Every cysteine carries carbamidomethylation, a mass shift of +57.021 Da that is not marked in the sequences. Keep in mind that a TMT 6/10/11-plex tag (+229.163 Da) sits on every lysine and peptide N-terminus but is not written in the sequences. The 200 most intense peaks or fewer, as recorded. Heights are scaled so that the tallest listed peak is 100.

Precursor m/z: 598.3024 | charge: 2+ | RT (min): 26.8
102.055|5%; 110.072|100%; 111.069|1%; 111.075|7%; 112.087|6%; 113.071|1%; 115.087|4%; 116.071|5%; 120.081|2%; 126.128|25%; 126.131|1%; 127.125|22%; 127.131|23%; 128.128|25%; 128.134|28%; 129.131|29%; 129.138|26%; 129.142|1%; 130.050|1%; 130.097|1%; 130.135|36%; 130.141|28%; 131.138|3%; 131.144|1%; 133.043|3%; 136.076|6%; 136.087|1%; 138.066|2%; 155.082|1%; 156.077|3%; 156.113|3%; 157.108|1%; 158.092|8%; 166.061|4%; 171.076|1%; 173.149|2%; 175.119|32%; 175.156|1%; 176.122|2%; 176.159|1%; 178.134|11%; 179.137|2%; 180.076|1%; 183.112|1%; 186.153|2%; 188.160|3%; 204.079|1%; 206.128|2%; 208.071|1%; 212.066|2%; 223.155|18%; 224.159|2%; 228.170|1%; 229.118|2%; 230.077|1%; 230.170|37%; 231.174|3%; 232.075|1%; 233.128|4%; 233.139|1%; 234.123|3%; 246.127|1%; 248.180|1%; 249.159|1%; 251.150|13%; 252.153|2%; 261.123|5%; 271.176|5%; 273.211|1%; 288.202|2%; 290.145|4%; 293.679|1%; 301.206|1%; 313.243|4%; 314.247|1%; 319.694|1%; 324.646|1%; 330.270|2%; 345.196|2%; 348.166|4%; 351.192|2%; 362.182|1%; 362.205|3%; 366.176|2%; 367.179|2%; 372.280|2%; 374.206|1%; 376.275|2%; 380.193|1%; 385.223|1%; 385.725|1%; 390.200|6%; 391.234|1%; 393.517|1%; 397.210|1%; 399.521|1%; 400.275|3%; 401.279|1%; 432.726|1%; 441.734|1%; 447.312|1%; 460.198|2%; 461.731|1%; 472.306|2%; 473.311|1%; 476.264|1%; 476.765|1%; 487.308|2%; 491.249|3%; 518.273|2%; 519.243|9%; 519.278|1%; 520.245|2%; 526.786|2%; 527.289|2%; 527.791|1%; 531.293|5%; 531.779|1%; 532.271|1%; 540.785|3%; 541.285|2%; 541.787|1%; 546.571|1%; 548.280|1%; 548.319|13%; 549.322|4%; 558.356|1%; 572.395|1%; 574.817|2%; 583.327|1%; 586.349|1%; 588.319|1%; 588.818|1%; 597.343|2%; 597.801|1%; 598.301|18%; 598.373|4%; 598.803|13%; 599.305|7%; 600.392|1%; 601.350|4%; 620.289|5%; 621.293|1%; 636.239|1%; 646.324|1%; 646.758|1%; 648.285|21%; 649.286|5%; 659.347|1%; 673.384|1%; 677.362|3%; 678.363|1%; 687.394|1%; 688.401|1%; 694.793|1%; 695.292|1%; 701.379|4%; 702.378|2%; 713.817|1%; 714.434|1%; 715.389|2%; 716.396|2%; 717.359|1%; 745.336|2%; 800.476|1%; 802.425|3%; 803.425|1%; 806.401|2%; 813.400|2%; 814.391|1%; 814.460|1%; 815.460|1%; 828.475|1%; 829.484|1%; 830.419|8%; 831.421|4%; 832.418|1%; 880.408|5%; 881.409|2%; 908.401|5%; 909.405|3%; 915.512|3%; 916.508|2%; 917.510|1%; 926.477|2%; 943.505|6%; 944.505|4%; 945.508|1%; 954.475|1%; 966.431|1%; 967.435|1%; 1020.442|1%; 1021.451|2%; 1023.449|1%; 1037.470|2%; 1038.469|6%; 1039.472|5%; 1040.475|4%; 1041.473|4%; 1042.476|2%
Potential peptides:
  CEEPYLR [high]
Modifications: only the fixed ones; Calculated mass: 1194.5906 Da; Intensity explained: 56%; Cleavages seen: 6 of 6; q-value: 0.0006; Protein match: Fibulin-5 (FBLN5, Q9UBX5); Taxon: Homo sapiens; Stretches of unproven order: none
Peaks accounted for: 175.119: y1 +R; 288.202: y2 +L; 548.319: y4 +PY; 677.362: y5 +E; 806.401: y6 +E; 390.200: b1 +C; 519.243: b2 +E; 648.285: b3 +E; 745.336: b4 +P; 908.401: b5 +Y; 157.108: y1-H2O; 158.092: y1-NH3; 271.176: y2-NH3; 531.293: y4-NH3; 659.347: y5-H2O; 362.205: a1; 491.249: a2; 620.289: a3; 880.408: a5; 598.301: precursor(2+); 374.206: internal PYL; 102.055: Imm-E; 112.087: Imm-R-NH3; 133.043: Imm-C(cam); 136.076: Imm-Y; 230.170: cleaved tag; 126.128: tag reporter; 126.131: tag reporter; 127.125: tag reporter; 127.131: tag reporter; 128.128: tag reporter; 128.134: tag reporter; 129.131: tag reporter; 129.138: tag reporter; 129.142: tag reporter; 130.135: tag reporter; 130.141: tag reporter; 131.138: tag reporter; 131.144: tag reporter; 176.122: y1 isotope; 231.174: cleaved tag isotope; 520.245: b2 isotope; 549.322: y4 isotope; 598.803: precursor(2+) isotope; 599.305: precursor(2+) 2nd isotope; 621.293: a3 isotope; 649.286: b3 isotope; 678.363: y5 isotope; 881.409: a5 isotope; 909.405: b5 isotope

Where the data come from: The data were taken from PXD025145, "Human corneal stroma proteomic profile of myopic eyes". The sample was taken from Homo sapiens. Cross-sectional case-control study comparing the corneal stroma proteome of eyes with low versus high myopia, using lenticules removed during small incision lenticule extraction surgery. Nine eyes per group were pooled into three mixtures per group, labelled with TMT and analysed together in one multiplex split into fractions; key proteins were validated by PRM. Recorded for this sample: run type: fraction series; material: corneal stroma tissue (surgical lenticule); clinical group: myopia; tmt channels: low myopia (3 pools) and high myopia (3 pools); fraction: fraction 2. Digested with trypsin. Setup: Q Exactive, HCD.